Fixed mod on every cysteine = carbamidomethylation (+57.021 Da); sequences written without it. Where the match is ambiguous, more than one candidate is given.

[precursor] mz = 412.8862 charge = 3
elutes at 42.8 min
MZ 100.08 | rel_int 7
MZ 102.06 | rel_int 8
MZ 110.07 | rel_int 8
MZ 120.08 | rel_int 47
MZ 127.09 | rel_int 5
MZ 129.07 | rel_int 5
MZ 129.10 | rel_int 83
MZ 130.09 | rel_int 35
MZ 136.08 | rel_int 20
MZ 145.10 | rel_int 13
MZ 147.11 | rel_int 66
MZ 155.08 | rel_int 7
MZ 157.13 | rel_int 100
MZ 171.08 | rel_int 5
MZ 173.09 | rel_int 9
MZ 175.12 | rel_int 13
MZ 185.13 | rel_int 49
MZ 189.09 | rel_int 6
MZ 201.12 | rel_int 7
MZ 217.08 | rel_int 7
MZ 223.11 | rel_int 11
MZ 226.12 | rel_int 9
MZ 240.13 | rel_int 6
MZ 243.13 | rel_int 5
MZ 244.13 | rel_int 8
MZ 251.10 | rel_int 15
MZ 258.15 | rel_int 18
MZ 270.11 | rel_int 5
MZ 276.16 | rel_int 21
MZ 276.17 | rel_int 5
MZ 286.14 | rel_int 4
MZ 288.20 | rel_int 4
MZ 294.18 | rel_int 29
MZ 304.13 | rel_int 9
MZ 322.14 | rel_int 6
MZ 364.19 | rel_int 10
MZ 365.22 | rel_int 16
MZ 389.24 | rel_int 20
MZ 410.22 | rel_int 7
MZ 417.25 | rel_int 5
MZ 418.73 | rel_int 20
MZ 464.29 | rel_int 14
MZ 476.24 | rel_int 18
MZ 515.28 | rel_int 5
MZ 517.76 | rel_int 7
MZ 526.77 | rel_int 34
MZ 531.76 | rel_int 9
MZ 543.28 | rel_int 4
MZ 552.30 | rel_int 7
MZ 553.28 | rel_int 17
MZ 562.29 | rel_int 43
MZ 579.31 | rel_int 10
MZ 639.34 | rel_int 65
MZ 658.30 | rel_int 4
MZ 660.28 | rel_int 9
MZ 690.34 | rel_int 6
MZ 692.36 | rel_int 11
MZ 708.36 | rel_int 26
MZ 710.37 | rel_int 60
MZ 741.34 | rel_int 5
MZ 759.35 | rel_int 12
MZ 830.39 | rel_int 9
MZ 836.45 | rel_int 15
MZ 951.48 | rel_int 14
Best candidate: IATDKEDVAFK, 0.99
Modifications: none; Mass error: -2.4 ppm; Bond coverage: 10 of 10; From protein: Malate dehydrogenase, cytoplasmic (MDH1, P40925); Protein positions: 69-79; Species: Homo sapiens; Measured neutral mass: 1235.637 Da; Order not shown by the fragments: none
Marked peaks: 102.06 immonium E | 120.08 immonium F | 129.10 y1-H2O+ | 130.09 y1-NH3+ | 145.10 internal-AT-CO | 147.11 y1+ | 155.08 internal-AT-H2O | 157.13 a2+ | 173.09 internal-AT | 185.13 b2+ | 189.09 internal-TD-CO | 217.08 internal-TD | 240.13 internal-KE-H2O | 244.13 internal-DK | 258.15 internal-KE | 276.17 y2-H2O+ | 286.14 internal-DVA | 294.18 y2+ | 365.22 y3+ | 410.22 y7-NH3++ | 418.73 y7++ | 464.29 y4+ | 476.24 y8++ | 517.76 y9-H2O++ | 526.77 y9++ | 553.28 y10-H2O++ | 562.29 y10++ | 579.31 y5+ | 690.34 y6-H2O+ | 708.36 y6+ | 836.45 y7+ | 951.48 y8+

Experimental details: Material from Homo sapiens was analysed. The sample: material: saliva; clinical group: healthy; fraction: 6. Fragmentation was done with HCD.